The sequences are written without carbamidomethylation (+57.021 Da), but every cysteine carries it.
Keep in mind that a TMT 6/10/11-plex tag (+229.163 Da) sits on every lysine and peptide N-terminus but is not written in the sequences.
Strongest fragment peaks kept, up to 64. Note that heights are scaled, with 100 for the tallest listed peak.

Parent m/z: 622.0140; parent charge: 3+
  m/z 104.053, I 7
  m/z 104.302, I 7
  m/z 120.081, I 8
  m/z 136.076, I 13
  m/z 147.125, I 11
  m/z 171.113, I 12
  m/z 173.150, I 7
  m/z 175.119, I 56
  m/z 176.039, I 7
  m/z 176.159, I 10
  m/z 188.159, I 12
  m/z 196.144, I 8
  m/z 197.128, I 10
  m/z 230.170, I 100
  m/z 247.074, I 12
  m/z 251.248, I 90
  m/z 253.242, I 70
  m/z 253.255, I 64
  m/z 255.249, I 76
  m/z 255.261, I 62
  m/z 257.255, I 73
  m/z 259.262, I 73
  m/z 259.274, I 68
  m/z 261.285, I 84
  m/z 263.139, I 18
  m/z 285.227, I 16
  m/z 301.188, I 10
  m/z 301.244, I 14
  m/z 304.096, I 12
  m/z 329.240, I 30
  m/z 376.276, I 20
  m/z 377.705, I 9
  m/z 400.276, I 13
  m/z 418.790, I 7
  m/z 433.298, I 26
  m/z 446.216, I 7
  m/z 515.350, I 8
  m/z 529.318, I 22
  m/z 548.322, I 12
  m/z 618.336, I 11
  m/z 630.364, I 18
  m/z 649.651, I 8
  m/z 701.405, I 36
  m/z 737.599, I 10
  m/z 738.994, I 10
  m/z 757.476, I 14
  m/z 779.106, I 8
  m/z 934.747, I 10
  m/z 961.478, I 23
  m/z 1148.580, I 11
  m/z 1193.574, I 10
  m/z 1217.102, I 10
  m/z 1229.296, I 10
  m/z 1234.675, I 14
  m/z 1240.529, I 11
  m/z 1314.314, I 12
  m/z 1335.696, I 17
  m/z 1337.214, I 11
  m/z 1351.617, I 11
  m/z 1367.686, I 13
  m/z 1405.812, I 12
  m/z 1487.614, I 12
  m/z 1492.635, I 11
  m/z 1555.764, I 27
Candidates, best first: {"VAETAMEEEIKR": "secure"}
Elemental formula: C74[13C]8H140N18[15N]2O26S | Calculated mass: 1863.0177 Da | Bonds covered: 7 of 11 | Observed mass: 1863.020 Da | Order not fixed by the main ion series: M6-E7, E8-K11
Matched peaks: 104.05 Imm-M, 175.12 y1, 230.17 intact tag, 301.24 a1, 329.24 b1, 400.28 b2, 515.35 y2-NH3, 529.32 b3, 630.36 b4, 701.41 b5, 757.48 y4-NH3, 961.48 b7, 1234.68 y8, 1335.70 y9

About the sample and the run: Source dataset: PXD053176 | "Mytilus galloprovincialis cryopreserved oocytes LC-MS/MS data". Sample species: Mytilus galloprovincialis. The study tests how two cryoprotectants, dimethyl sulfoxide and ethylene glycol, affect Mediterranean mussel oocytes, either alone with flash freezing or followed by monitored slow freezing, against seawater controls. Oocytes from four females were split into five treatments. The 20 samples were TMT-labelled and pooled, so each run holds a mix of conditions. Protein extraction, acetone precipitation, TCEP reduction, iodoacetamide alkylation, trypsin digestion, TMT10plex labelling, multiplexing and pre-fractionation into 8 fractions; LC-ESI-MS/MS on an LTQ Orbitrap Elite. The protein sample was treated with trypsin for digestion. Measurements were performed with LTQ Orbitrap Elite as the instrument.